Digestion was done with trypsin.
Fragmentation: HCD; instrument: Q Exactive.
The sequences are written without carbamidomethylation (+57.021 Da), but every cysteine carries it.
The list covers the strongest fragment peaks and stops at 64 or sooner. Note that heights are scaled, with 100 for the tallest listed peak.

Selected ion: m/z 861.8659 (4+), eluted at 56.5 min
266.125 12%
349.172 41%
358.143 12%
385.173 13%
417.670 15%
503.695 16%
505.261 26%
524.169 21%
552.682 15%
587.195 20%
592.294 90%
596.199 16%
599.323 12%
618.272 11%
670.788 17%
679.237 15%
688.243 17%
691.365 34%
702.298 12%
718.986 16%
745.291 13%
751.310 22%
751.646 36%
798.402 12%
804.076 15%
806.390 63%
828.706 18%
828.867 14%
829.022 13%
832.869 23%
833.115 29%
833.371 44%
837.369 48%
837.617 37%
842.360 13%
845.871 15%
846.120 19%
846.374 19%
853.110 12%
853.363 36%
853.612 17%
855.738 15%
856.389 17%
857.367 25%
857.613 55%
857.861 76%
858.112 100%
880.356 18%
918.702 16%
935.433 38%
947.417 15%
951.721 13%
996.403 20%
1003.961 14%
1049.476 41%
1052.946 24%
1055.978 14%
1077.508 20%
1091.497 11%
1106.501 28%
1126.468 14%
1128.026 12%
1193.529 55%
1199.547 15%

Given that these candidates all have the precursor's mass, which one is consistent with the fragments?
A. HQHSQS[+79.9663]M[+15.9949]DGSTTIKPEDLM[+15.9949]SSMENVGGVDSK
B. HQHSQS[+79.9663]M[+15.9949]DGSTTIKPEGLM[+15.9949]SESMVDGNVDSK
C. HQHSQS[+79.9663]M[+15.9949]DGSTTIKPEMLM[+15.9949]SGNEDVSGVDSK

The answer is C. Tally of matched b and y ions: 9 for A, 8 for B and 24 for C.

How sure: 85%
Close rivals: HQHS[+79.9663]QSM[+15.9949]DGSTTIKPEMLM[+15.9949]SGNEDVSGVDSK, 15%
Assigned peaks for the leading candidate:
b2: 266.125
y3: 349.172
internal-PEM: 358.143
b3-H2O: 385.173
b7-H3PO4(2+): 417.670
b9-H3PO4(2+): 503.695
y5: 505.261
b8(2+): 524.169
b9(2+): 552.682
b10-H2O(2+): 587.195
y6: 592.294
b10(2+): 596.199
b5: 618.272
y13(2+): 670.788
b12-H2O(2+): 688.243
y7: 691.365
b18(3+): 702.298
b19(3+): 751.310
b19(3+) 13C: 751.646
y8: 806.390
precursor-H3PO4(4+): 837.369
precursor-H3PO4(4+) 13C: 837.617
precursor-CH4SO(4+): 845.871
precursor-CH4SO(4+) 13C: 846.120
precursor-CH4SO(4+) 13C2: 846.374
y16(2+): 857.367
precursor-NH3(4+): 857.613
precursor-NH3(4+) 13C: 857.861
precursor-NH3(4+) 13C2: 858.112
b23(3+): 880.356
b24(3+): 918.702
y9: 935.433
b17-H3PO4(2+): 947.417
b25(3+): 951.721
b17(2+): 996.403
b18-H3PO4(2+): 1003.961
y10: 1049.476
b18(2+): 1052.946
y11: 1106.501
b19(2+): 1126.468
y12: 1193.529